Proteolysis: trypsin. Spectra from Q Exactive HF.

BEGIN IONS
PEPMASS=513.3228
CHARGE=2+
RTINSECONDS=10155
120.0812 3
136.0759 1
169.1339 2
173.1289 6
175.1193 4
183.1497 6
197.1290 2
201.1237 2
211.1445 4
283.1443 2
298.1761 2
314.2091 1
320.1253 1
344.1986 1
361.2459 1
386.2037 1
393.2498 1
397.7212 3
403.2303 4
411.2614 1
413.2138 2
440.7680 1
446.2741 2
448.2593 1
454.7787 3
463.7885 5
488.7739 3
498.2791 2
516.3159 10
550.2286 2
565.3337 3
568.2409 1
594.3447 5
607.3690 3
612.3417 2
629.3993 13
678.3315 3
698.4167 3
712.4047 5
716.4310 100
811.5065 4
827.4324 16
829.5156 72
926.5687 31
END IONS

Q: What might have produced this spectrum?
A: VPLSLLLDR (99%)

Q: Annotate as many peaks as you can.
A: y6 at 716.4310, y7 at 829.5156, y8 at 926.5687, y5 at 629.3993, y4 at 516.3159, int(PL-CO) at 183.1497, y8++ at 463.7885, y1 at 175.1193, y7-H2O at 811.5065, int(PL) at 211.1445, y3 at 403.2303, y6-H2O at 698.4167, y8-H2O++ at 454.7787, int(PLS) at 298.1761, b2 at 197.1290, a2 at 169.1339, y3-NH3 at 386.2037, int(LSL) at 314.2091, int(PLSL) at 411.2614
Another precursor seems to contribute: SLDFGFTIK, 2+, precursor 514.28. Ions: b2 at 201.1237, y3 at 361.2459, y5 at 565.3337, y6 at 712.4047, y7 at 827.4324